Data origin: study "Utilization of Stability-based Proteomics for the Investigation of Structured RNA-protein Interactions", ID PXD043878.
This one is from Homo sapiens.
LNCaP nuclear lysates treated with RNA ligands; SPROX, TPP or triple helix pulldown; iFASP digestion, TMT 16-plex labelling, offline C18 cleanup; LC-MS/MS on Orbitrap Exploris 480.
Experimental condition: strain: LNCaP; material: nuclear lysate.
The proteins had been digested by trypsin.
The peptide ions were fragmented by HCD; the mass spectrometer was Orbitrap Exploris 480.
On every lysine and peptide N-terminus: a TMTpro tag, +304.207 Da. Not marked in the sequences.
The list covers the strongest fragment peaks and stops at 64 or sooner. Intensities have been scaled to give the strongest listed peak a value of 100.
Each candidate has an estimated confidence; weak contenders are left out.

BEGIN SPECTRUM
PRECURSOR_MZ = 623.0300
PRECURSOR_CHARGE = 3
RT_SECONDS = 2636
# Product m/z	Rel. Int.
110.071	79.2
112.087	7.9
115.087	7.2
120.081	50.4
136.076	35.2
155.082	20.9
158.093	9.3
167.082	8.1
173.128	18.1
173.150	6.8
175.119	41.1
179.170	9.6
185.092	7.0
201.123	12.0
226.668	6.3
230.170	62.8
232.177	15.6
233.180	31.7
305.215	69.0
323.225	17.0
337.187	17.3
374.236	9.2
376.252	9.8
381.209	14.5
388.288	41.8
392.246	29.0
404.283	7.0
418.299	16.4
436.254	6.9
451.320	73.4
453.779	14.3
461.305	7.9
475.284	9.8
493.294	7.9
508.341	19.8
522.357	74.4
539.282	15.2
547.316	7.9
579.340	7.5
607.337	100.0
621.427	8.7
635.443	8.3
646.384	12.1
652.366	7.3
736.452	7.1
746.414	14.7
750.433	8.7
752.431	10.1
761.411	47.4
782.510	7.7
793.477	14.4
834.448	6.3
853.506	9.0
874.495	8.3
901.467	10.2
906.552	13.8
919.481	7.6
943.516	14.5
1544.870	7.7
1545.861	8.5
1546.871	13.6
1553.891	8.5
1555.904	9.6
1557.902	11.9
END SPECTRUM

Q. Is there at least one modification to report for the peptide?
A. Negative.

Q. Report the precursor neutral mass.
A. 1866.068 Da, the result of (m/z minus 1.00728) times 3.

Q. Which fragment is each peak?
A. 451.32 is y1+, 522.36 is y2+, 621.43 is y3+, 736.45 is y4+, 793.48 is y5+, 906.55 is y6+, 453.78 is y6++, 392.25 is b1+, 493.29 is b2+, 607.34 is b3+, 761.41 is b5+, 874.50 is b6+, 475.28 is b2-H2O+, 943.52 is b7-H2O+, 579.34 is a3+, 305.22 is cleaved tag

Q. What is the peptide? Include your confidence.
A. STNPGISIGDVAK
Match confidence: confident, 99%

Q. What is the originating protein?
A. High mobility group protein B3 (HMGB3, O15347), residues 113 to 125.

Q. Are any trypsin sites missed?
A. It has none.

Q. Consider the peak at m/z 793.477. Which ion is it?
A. m/z 793.477 is labelled y5+, which refers to the last 5 residues (GDVAK), charge 1+.

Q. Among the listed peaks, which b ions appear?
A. b1, b2, b3, b5 and b6.